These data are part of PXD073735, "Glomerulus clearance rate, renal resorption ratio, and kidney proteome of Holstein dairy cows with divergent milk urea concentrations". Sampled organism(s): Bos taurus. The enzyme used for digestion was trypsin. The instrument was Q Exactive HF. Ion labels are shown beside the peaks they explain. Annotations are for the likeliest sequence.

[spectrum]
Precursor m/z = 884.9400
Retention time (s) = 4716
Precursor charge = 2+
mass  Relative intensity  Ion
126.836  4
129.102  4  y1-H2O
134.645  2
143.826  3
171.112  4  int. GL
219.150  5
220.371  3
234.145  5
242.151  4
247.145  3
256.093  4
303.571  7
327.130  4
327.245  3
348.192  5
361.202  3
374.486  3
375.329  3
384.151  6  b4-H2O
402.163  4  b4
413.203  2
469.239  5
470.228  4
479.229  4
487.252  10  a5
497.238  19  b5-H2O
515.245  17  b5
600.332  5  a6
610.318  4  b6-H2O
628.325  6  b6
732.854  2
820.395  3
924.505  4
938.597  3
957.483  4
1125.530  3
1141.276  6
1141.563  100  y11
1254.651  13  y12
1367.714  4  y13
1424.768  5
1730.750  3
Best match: EANSIIITPGYGLC(+47.98)AAK
Conf.: 35%
Next best: -
Neutral mass: 1767.865 Da